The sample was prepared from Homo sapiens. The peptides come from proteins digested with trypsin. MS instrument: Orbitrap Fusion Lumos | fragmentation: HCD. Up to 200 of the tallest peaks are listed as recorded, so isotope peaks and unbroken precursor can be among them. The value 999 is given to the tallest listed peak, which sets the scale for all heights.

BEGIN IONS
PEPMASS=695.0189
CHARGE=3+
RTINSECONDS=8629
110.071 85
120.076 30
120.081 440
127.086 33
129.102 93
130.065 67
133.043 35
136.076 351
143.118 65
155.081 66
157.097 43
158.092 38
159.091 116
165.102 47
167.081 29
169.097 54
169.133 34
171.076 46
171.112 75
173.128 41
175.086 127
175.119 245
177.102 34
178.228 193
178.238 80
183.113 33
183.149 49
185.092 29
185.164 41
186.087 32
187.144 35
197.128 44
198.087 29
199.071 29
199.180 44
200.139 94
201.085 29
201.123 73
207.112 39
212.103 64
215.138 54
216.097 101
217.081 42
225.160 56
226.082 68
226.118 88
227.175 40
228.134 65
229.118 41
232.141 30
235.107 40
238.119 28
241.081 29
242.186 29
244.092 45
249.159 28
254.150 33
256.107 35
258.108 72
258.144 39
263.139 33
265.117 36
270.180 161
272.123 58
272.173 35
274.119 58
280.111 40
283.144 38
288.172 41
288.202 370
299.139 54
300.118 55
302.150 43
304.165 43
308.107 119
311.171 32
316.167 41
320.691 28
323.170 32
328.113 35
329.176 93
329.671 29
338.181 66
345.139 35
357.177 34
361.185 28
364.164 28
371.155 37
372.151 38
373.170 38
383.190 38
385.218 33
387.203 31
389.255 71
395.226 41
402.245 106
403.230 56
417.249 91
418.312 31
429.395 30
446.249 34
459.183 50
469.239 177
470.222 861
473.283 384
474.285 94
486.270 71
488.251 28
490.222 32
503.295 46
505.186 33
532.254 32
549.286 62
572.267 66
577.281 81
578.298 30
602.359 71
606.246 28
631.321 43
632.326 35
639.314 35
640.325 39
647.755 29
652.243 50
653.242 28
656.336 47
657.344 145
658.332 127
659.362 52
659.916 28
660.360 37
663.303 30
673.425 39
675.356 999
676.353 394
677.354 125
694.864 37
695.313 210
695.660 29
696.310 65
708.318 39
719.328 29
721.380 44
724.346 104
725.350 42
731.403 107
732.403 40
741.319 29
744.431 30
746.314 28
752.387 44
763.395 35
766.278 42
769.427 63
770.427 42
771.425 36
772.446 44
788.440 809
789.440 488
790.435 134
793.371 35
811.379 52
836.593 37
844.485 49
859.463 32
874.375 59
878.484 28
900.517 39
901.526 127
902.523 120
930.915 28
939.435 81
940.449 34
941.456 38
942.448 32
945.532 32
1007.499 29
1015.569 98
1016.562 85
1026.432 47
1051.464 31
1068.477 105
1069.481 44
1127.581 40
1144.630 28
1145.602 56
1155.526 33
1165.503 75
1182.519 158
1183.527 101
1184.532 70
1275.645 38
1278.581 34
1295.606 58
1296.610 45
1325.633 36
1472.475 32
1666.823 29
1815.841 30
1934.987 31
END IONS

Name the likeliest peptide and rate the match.
LGVFC[+57.0215]FSQENIIW[+15.9949]ANLR
Match probability: 90%

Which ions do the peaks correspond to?
immonium F (120.081), int GV-CO (129.102), immonium C(cam) (133.043), a2 (143.118), int GV (157.097), y1-NH3 (158.092), immonium W (159.091), b2 (171.112), y1 (175.119), int AN (186.087), int SQ-H2O (198.087), int II-CO (199.180), int NI-CO (200.139), int FS-CO (207.112), int SQ (216.097), int EN-H2O (226.082), int II (227.175), int NI (228.134), int FS (235.107), a3 (242.186), int EN (244.092), int QE (258.108), b3 (270.180), int W[+15.9949]A (274.119), int FC[+57.0215]-CO (280.111), int IW[+15.9949]-CO (288.172), y2 (288.202), int GVF (304.165), int FC[+57.0215] (308.107), int IW[+15.9949] (316.167), y5-NH3(2+) (329.671), y5(2+) (338.181), int SQE (345.139), int ENI (357.177), int QEN (372.151), y3-NH3 (385.218), int IW[+15.9949]A (387.203), a4 (389.255), y3 (402.245), b4 (417.249), int SQEN (459.183), y4 (473.283), y4 M+1 (474.285), a5 (549.286), b5 (577.281), y5-NH3 (658.332), y5 (675.356), b6 (724.346), b6 M+1 (725.350), y6 (788.440), y6 M+1 (789.440), b7-H2O (793.371), b7 (811.379), y7 (901.526), y7 M+1 (902.523), b8 (939.435), y8 (1015.569), b9 (1068.477), b9 M+1 (1069.481), y9-NH3 (1127.581), b10-NH3 (1165.503), b10 (1182.519), b10 M+1 (1183.527), b10 M+2 (1184.532), b11-NH3 (1278.581), b11 (1295.606), b11 M+1 (1296.610)

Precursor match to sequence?
Theoretical m/z 695.0192; mass error -0.4 ppm.

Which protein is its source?
Cartilage oligomeric matrix protein (COMP, P49747), residues 722 to 738.

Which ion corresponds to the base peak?
The peak at m/z 675.356 is the ion y5, which here means the last 5 residues (WANLR), charge 1+.